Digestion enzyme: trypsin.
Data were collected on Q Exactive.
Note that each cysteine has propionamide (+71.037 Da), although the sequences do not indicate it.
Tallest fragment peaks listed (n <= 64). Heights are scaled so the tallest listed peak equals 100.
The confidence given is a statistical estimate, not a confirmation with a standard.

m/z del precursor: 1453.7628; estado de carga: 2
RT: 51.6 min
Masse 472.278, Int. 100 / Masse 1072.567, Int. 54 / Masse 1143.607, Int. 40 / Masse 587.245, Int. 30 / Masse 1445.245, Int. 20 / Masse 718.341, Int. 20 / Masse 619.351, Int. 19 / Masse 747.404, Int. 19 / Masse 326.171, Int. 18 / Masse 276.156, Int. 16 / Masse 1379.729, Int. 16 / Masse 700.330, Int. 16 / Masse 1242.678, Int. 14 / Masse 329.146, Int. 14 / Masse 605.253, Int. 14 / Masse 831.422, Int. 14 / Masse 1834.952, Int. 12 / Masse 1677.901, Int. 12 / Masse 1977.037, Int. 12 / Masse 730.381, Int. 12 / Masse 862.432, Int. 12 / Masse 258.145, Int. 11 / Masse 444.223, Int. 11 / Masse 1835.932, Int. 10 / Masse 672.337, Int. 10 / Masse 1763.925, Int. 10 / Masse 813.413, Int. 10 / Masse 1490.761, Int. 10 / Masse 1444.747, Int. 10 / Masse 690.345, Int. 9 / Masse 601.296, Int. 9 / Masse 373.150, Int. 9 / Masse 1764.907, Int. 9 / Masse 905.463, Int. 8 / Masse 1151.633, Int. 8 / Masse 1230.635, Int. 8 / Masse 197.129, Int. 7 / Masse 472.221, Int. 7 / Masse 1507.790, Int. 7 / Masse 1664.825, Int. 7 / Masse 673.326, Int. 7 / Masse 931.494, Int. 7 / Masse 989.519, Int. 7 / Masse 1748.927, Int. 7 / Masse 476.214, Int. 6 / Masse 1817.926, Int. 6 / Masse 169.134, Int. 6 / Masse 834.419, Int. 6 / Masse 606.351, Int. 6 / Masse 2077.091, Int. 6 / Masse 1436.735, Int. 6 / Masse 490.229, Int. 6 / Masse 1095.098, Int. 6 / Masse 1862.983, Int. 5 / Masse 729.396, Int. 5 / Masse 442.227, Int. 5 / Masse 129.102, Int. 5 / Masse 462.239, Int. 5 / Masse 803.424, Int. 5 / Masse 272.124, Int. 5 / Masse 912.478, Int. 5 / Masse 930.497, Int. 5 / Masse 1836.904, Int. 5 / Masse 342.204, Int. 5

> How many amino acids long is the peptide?
It contains 27 residues.

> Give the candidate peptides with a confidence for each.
{"EFGGVDILVNNAGIQHVAPLDQFPVEK": "99%"}

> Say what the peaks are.
472.278 -> y4+ | 1072.567 -> y9+ | 1143.607 -> y10+ | 587.245 -> b6-H2O+ | 1445.245 -> precursor-NH3++ | 718.341 -> b7+ | 619.351 -> y5+ | 747.404 -> y6+ | 326.171 -> internal-PLD | 276.156 -> y2+ | 1379.729 -> y12+ | 700.330 -> b7-H2O+ | 1242.678 -> y11+ | 329.146 -> internal-GGVD | 605.253 -> b6+ | 831.422 -> b8+ | 1834.952 -> b18+ | 1677.901 -> y15+ | 1977.037 -> y18+ | 730.381 -> y6-NH3+ | 862.432 -> y7+ | 258.145 -> y2-H2O+ | 1763.925 -> b17+ | 813.413 -> b8-H2O+ | 1490.761 -> y13-NH3+ | 1444.747 -> precursor-H2O++ | 690.345 -> a7+ | 601.296 -> internal-PLDQF | 373.150 -> b4-H2O+ | 1151.633 -> y21++ | 197.129 -> internal-PV | 472.221 -> b5-H2O+ | 1507.790 -> y13+ | 1664.825 -> b16+ | 1748.927 -> y16+ | 1817.926 -> b18-NH3+ | 169.134 -> internal-PV-CO | 490.229 -> b5+ | 1095.098 -> y20++ | 1862.983 -> y17+ | 729.396 -> y6-H2O+ | 129.102 -> y1-H2O+ | 462.239 -> a5+ | 272.124 -> internal-GVD | 912.478 -> b9-H2O+ | 930.497 -> b9+ | 342.204 -> internal-DIL